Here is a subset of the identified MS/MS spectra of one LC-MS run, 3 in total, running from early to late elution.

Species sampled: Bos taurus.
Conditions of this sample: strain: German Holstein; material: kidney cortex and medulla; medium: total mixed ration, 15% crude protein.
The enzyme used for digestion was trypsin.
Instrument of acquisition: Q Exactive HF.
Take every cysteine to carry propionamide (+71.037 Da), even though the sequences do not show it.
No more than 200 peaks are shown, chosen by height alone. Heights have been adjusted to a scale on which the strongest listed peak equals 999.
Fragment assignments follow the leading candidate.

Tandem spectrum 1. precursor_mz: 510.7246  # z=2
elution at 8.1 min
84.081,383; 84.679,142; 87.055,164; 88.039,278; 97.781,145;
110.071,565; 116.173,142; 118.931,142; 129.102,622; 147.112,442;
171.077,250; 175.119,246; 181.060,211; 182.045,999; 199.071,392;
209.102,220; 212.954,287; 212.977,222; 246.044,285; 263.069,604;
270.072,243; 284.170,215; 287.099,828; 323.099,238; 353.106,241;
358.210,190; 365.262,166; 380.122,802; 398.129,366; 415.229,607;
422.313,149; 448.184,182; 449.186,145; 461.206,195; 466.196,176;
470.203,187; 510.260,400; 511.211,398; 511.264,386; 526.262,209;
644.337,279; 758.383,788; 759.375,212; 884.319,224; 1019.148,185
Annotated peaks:
147.11 y1 +K
358.21 y3 +PN
415.23 y4 +G
644.34 y6 +TQ
758.38 y7 +N
263.07 b2 +DM(ox)
129.10 y1-H2O
526.26 y5-NH3
199.07 b2-CH4SO
88.04 a1
84.08 imm(K-NH3)
87.06 imm(N)
Peptide: DM(ox)NTQGPNK (0.99)
Elemental formula: C39H65N13O17S
Error: +0.4 ppm
Source protein: Testin (TES, Q2YDE9)
Position in protein: 197-205

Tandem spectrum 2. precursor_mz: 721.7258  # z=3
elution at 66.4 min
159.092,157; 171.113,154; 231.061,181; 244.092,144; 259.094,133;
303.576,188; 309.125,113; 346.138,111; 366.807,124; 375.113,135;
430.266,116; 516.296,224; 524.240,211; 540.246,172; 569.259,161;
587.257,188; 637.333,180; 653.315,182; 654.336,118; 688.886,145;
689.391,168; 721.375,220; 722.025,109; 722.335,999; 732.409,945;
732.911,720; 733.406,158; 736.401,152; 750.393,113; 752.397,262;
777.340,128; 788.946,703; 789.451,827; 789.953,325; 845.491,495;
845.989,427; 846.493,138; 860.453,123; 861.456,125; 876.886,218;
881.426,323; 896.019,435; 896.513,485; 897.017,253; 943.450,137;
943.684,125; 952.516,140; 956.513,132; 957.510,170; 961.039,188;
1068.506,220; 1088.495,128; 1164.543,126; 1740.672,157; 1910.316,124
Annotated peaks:
688.89 y13++
732.41 y14++ +S
788.95 y15++ +L
845.49 y16++ +L
896.02 y17++ +T
244.09 b3 +GGE
587.26 b6 +ETL
569.26 b6-H2O
689.39 y13++ 13C
732.91 y14++ 13C
733.41 y14++ 13C2
789.45 y15++ 13C
789.95 y15++ 13C2
845.99 y16++ 13C
846.49 y16++ 13C2
896.51 y17++ 13C
897.02 y17++ 13C2
Peptide: GGEETLLSAEHIVIATGGRPR (0.90)
Elemental formula: C92H155N29O31
Error: +5.2 ppm
Source protein: Thioredoxin reductase 2, mitochondrial (TXNRD2, Q9N2I8)
Position in protein: 160-180

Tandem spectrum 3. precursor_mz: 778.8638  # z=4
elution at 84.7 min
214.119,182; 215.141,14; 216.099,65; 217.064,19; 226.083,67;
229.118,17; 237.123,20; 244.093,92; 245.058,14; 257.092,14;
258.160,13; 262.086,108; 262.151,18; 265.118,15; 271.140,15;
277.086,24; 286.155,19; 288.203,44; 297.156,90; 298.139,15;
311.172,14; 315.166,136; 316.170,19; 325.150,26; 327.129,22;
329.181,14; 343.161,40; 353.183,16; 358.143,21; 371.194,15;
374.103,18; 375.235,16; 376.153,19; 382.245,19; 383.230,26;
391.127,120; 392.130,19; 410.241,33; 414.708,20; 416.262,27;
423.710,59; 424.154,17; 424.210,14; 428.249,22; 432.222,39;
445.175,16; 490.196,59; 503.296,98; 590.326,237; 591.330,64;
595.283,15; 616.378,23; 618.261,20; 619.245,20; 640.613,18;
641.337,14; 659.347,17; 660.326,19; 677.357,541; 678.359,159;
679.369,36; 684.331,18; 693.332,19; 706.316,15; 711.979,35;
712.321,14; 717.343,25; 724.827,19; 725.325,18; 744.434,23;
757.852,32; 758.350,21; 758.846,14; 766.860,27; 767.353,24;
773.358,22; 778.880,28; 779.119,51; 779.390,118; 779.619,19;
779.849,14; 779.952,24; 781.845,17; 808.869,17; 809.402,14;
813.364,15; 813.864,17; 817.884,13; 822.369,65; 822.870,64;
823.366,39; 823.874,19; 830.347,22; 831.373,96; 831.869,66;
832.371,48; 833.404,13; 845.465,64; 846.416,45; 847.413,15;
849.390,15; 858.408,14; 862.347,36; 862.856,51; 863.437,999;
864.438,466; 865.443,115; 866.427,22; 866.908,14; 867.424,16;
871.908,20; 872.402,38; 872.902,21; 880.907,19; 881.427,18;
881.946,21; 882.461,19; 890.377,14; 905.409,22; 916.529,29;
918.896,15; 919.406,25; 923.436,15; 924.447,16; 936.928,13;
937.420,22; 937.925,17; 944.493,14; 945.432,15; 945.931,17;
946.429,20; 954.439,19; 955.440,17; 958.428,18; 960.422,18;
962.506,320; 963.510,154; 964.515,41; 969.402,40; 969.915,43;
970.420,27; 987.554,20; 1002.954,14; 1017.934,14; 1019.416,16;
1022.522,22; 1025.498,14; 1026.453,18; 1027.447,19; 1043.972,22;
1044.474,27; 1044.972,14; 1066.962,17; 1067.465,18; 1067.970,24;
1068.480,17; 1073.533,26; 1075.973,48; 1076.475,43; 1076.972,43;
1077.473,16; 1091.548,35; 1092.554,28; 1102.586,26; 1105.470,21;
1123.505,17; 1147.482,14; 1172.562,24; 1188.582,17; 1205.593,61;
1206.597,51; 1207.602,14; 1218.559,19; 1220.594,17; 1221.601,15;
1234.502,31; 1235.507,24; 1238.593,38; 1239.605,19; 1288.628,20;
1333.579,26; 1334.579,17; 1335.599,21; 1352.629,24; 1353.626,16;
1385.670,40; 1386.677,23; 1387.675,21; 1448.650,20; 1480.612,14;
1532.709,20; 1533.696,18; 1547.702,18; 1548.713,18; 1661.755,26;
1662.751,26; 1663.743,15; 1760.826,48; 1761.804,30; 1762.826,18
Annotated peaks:
288.20 y2 +IR
416.26 y3 +Q
503.30 y4 +S
590.33 y5 +S
677.36 y6 +S
863.44 y7 +W
432.22 y7++
962.51 y8 +V
1091.55 y9 +E
1205.59 y10 +N
1352.63 y11 +M(ox)
214.12 b2 +VN
315.17 b3 +T
428.25 b4 +L
1022.52 b9
1238.59 b11 +SE
1385.67 b12 +F
693.33 b12++
1532.71 b13 +M(ox)
766.86 b13++
1661.76 b14 +E
831.37 b14++
1760.83 b15 +V
880.91 b15++
954.44 b16++ +M(ox)
1075.97 b18++ +NE
1218.56 b20++ +VW
659.35 y6-H2O
660.33 y6-NH3
846.42 y7-NH3
423.71 y7-NH3++
944.49 y8-H2O
1073.53 y9-H2O
1288.63 y11-CH4SO
1335.60 y11-NH3
717.34 y12-H2O++
297.16 b3-H2O
298.14 b3-NH3
410.24 b4-H2O
1220.59 b11-H2O
684.33 b12-H2O++
757.85 b13-H2O++
822.37 b14-H2O++
871.91 b15-H2O++
872.40 b15-NH3++
945.43 b16-H2O++
1066.96 b18-H2O++
215.14 internal-TL
216.10 internal-NT
226.08 internal-NE-H2O
229.12 internal-EV
244.09 internal-NE
258.16 internal-VW-CO
262.09 internal-M(ox)N
277.09 internal-M(ox)E
286.16 internal-VW
311.17 internal-NTL-H2O
325.15 internal-NEV-H2O
329.18 internal-NTL
343.16 internal-NEV
353.18 internal-QEL-H2O
358.14 internal-M(ox)EV-H2O
371.19 internal-QEL
376.15 internal-M(ox)EV
391.13 internal-M(ox)NE
424.15 internal-EFM(ox)
490.20 internal-EVM(ox)N
316.17 b3 13C
392.13 internal-M(ox)NE 13C
424.21 y7-NH3++ 13C
591.33 y5 13C
678.36 y6 13C
758.35 b13-H2O++ 13C
758.85 b13-H2O++ 13C2
822.87 b14-H2O++ 13C
823.37 b14-H2O++ 13C2
823.87 b14-H2O++ 13C3
831.87 b14++ 13C
832.37 b14++ 13C2
847.41 y7-NH3 13C
864.44 y7 13C
865.44 y7 13C2
872.90 b15-NH3++ 13C
945.93 b16-H2O++ 13C
946.43 b16-H2O++ 13C2
963.51 y8 13C
964.52 y8 13C2
1067.47 b18-H2O++ 13C
1067.97 b18-H2O++ 13C2
1068.48 b18-H2O++ 13C3
1076.48 b18++ 13C
1076.97 b18++ 13C2
1077.47 b18++ 13C3
1092.55 y9 13C
1206.60 y10 13C
1207.60 y10 13C2
1221.60 b11-H2O 13C
1239.61 b11 13C
1353.63 y11 13C
1386.68 b12 13C
1387.68 b12 13C2
1662.75 b14 13C
1663.74 b14 13C2
Peptide: VNTLSQELHSEFM(ox)EVM(ox)NEVWSSSQIR (0.99)
Elemental formula: C132H206N36O47S2
Error: -0.5 ppm